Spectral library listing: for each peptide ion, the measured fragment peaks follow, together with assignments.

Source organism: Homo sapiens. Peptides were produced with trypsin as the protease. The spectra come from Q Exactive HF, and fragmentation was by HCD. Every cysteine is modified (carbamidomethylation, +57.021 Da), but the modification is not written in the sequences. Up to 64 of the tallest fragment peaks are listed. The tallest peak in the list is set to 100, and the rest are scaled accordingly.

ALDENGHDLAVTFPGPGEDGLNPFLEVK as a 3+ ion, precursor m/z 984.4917
120.081:38 imm(F); 147.113:13 y(1); 175.119:9; 181.097:10; 246.181:13 y(2);
252.133:13 internal PGP; 270.145:12; 303.983:22; 339.165:27; 357.175:12;
438.200:11 internal PGPGE; 553.229:13 internal PGPGED; 570.340:27; 609.791:9 b(12)-H2O++; 642.323:9;
684.376:10; 707.870:22 y(13)++; 708.363:22; 732.432:25 y(6); 741.403:44;
763.400:10; 784.902:100 y(15)++; 786.396:11; 837.370:15; 846.466:11 y(7);
852.354:10 b(8); 858.436:11 y(16)++; 870.442:43; 921.899:11; 962.457:47;
965.430:19 b(9); 966.452:10; 969.512:22; 1016.574:14 y(9); 1032.533:25;
1036.469:34 b(10); 1056.546:72; 1109.528:13; 1131.606:17 y(10); 1133.596:20;
1135.543:28 b(11); 1169.620:10; 1210.560:15; 1218.574:29 b(12)-H2O; 1236.593:18 b(12);
1237.573:9; 1256.661:17; 1257.649:10; 1281.610:16; 1323.615:9;
1328.628:9; 1365.643:21 b(13)-H2O; 1368.639:22; 1383.676:17 b(13); 1384.651:11;
1410.658:14; 1414.700:12 y(13); 1427.690:17; 1471.725:15 y(14); 1472.759:13;
1496.682:9; 1525.792:16; 1568.793:38 y(15); 1842.787:11
Certainty: 0.99

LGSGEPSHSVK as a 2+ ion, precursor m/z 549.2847
129.102:44 y(1)-H2O; 130.087:13 y(1)-NH3; 143.118:11 a(2); 145.061:12 internal GS; 147.113:24 y(1);
166.061:8; 171.112:29 b(2); 175.119:21; 186.087:10; 187.072:13 internal GE;
187.109:5 internal SV; 197.104:6 internal SH-CO; 208.072:8; 212.875:31; 225.098:47 internal SH;
240.136:5 b(3)-H2O; 256.093:10 internal SGE-H2O; 258.145:12 b(3); 272.172:8; 274.103:9 internal SGE;
303.215:6; 303.949:15; 303.991:9; 324.166:19 internal HSV; 327.684:19 y(6)++;
331.125:8 internal GSGE; 333.215:10 y(3); 365.194:6; 398.202:7; 403.204:5;
416.214:6 a(5); 426.197:10 b(5)-H2O; 438.270:6; 444.209:7 b(5); 455.226:12 y(9)-H2O++;
456.220:9; 464.232:17 y(9)++; 483.737:9 y(10)-H2O++; 490.238:7; 492.742:32 y(10)++;
500.750:8; 508.248:6; 520.235:8; 532.265:6; 539.771:8;
540.275:23 p-H2O++; 563.230:6; 636.343:11 y(6)-H2O; 648.321:6; 654.231:5;
654.357:100 y(6); 660.340:9; 661.333:6; 763.352:5; 764.362:7;
765.358:8 b(8); 773.428:29; 840.420:21 y(8); 841.434:8; 872.496:22;
911.431:7; 927.457:29 y(9); 966.461:8 y(10)-H2O; 984.474:49 y(10)
Certainty: 0.99

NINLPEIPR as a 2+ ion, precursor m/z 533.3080
120.081:85; 129.102:35; 130.065:16; 130.087:13; 136.076:14;
141.102:10; 147.113:20; 155.118:10; 159.091:24; 171.077:12;
175.119:23 y(1); 183.112:16; 183.149:10; 187.108:13; 189.087:11;
199.071:9; 200.139:100 a(2); 201.123:11; 216.098:11; 217.082:9;
221.128:8; 228.134:48 b(2); 237.134:15; 249.123:45; 260.196:16;
262.150:36; 272.172:11 y(2); 277.118:49; 287.150:10; 288.203:20;
289.167:17; 303.950:13; 304.175:9; 317.145:15; 336.202:16;
340.188:9 internal LPE; 342.177:28 b(3); 359.206:21; 374.239:12; 385.255:11 y(3);
419.241:13; 449.287:10; 475.286:23; 507.270:17; 535.247:17;
576.336:68; 591.351:28; 605.318:15; 611.351:81 y(5); 620.354:16;
664.288:8; 675.406:45; 717.406:55; 724.435:18 y(6); 779.385:22;
788.442:35; 805.479:9; 821.393:80; 822.396:93; 838.477:73 y(7);
876.507:10; 920.465:13; 921.465:20; 961.533:10
Certainty: 0.99